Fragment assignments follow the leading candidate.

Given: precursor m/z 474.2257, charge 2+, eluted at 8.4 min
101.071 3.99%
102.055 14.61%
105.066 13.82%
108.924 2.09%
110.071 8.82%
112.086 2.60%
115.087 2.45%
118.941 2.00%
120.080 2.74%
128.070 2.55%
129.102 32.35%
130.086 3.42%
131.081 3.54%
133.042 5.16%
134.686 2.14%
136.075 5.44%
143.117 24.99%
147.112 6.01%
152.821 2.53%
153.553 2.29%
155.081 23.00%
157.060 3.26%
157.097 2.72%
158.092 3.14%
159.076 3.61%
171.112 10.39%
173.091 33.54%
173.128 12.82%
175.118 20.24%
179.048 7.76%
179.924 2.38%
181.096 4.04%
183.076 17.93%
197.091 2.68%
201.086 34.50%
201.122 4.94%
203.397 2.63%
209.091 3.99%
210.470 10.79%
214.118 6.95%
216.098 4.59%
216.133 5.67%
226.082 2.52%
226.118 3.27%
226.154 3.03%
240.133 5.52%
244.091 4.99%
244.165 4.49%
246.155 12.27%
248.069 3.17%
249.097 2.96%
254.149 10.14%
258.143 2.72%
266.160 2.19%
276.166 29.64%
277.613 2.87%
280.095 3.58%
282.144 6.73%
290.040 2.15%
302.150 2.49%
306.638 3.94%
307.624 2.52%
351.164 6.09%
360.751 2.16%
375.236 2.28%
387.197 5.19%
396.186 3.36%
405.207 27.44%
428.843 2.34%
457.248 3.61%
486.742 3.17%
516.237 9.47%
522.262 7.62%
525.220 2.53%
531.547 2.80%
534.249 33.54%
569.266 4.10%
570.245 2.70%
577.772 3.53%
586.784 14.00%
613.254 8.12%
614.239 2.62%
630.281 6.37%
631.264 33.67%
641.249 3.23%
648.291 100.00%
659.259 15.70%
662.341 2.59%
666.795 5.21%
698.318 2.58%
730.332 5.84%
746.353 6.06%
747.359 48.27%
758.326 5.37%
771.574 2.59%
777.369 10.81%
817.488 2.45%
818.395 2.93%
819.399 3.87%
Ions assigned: 175.118 y1 +R, 276.166 y2 +T, 405.207 y3 +E, 534.249 y4 +E, 648.291 y5 +N, 747.359 y6 +V, 818.395 y7 +A, 201.086 b2 +EA, 158.092 y1-NH3, 387.197 y3-H2O, 516.237 y4-H2O, 630.281 y5-H2O, 631.264 y5-NH3, 730.332 y6-NH3, 183.076 b2-H2O, 282.144 b3-H2O, 396.186 b4-H2O, 102.055 a1, 173.091 a2, 143.117 int. AV-CO, 171.112 int. AV, 214.118 int. VN, 216.098 int. NE-CO, 226.082 int. NE-H2O, 244.091 int. NE, 112.086 immonium R-NH3
Candidate: EAVNEETR (prob. 0.99)
Precursor error: +1.3 ppm; Matched intensity: 56%; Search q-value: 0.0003; Source protein: Plasminogen activator inhibitor 1 RNA-binding protein-like isoform X1 (LOC116301688, A0A6P8IIE3); Protein positions: 60-67; Measured neutral mass: 946.437 Da; Order not fixed by the main ion series: none

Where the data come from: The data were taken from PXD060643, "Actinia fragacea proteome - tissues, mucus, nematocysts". Source organism: Actinia fragacea. The sample was digested using trypsin. Spectra were acquired on Q Exactive HF.